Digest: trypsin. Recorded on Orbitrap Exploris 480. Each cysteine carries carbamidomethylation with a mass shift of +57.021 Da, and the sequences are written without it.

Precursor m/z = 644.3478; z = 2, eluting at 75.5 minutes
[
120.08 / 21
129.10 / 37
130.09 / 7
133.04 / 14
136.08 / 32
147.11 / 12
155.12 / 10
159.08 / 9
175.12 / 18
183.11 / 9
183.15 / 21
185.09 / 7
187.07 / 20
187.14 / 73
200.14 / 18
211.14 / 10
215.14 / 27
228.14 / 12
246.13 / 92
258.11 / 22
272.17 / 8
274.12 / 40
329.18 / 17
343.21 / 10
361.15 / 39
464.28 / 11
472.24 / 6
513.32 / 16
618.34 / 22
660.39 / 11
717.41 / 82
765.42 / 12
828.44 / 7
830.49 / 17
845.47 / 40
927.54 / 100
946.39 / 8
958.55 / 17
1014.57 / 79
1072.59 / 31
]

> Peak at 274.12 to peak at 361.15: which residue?
That is a gap of 87.03, so it matches serine (S) (residue mass 87.03).

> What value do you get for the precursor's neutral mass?
1286.681 Da, the result of (m/z minus 1.00728) times 2.

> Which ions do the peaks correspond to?
175.12,y_1+ +R
272.17,y_2+ +P
343.21,y_3+ +A
513.32,y_5+ +GL
660.39,y_6+ +F
717.41,y_7+ +G
830.49,y_8+ +L
927.54,y_9+ +P
464.28,y_9++
1014.57,y_10+ +S
274.12,b_2+ +CL
361.15,b_3+ +S
133.04,a_1+
246.13,a_2+
183.15,int. PL-CO
185.09,int. SP
211.14,int. PL
120.08,immonium F

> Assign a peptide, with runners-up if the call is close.
CLSPLGFGLAPR
Probability: 0.99
Runners-up: none

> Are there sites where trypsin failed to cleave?
Missed sites: 0.